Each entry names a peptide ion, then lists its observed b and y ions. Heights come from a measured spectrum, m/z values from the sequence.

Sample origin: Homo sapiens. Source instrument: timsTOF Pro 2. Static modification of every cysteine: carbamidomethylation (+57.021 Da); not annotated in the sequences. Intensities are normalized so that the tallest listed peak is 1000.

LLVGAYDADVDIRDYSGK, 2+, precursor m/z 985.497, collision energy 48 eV
383.265 / 964 <b4>; 454.302 / 723 <b5>; 725.358 / 590 <y6>; 732.393 / 494 <b7>; 838.442 / 518 <y7>; 918.457 / 819 <b9>; 953.469 / 819 <y8>; 1017.525 / 675 <b10>; 1052.537 / 578 <y9>; 1167.564 / 626 <y10>;
1238.601 / 663 <y11>; 1401.737 / 410 <b13>; 1644.750 / 1000 <y15>

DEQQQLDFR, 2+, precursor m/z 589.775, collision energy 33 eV
322.187 / 580 <y2>; 437.214 / 890 <y3>; 501.194 / 510 <b4>; 550.298 / 720 <y4>; 629.253 / 580 <b5>; 678.357 / 1000 <y5>; 806.416 / 750 <y6>; 934.474 / 480 <y7>

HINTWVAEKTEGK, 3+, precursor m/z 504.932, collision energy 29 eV
251.150 / 361 <b2>; 326.664 / 546 <b5²⁺>; 333.177 / 432 <y3>; 346.185 / 645 <y6²⁺>; 365.193 / 831 <b3>; 376.198 / 596 <b6²⁺>; 381.703 / 432 <y7²⁺>; 411.716 / 596 <b7²⁺>; 431.237 / 388 <y8²⁺>; 434.225 / 568 <y4>;
466.241 / 590 <b4>; 476.238 / 377 <b8²⁺>; 524.277 / 454 <y9²⁺>; 562.320 / 612 <y5>; 574.801 / 650 <y10²⁺>; 631.822 / 399 <y11²⁺>; 652.320 / 1000 <b5>; 655.330 / 432 <b11²⁺>; 683.841 / 645 <b12²⁺>; 688.364 / 519 <y12²⁺>;
691.362 / 541 <y6>; 751.389 / 415 <b6>; 762.399 / 831 <y7>; 822.426 / 273 <b7>; 861.468 / 541 <y8>; 951.468 / 492 <b8>; 1047.547 / 180 <y9>

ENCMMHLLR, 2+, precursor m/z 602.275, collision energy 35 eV
288.203 / 564 <y2>; 401.287 / 1000 <y3>; 404.123 / 573 <b3>; 535.164 / 468 <b4>; 538.346 / 677 <y4>; 669.386 / 984 <y5>; 800.427 / 484 <y6>; 803.263 / 548 <b6>; 916.347 / 258 <b7>; 960.458 / 403 <y7>;
1074.500 / 105 <y8>

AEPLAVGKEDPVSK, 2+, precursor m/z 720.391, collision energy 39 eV
430.266 / 295 <y4>; 482.261 / 762 <b5>; 581.329 / 1000 <b6>; 638.351 / 314 <b7>; 766.446 / 352 <b8>; 859.452 / 552 <y8>; 958.520 / 686 <y9>; 1010.515 / 667 <b10>; 1029.557 / 743 <y10>; 1142.642 / 333 <y11>;
1206.636 / 562 <b12>; 1239.694 / 219 <y12>

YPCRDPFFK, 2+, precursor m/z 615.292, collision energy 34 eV
294.181 / 472 <y2>; 421.154 / 642 <b3>; 441.250 / 528 <y3>; 538.302 / 1000 <y4>; 692.282 / 1000 <b5>; 789.335 / 509 <b6>; 936.403 / 745 <b7>; 969.461 / 519 <y7>; 1066.514 / 274 <y8>; 1083.472 / 481 <b8>

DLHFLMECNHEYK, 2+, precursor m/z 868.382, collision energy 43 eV
366.177 / 1000 <b3>; 439.219 / 620 <y3>; 513.246 / 960 <b4>; 576.278 / 410 <y4>; 626.330 / 610 <b5>; 757.370 / 270 <b6>; 850.351 / 440 <y6>; 886.413 / 210 <b7>; 979.394 / 220 <y7>; 1110.434 / 330 <y8>;
1160.486 / 540 <b9>; 1223.518 / 270 <y9>; 1297.545 / 550 <b10>; 1370.587 / 110 <y10>; 1426.588 / 460 <b11>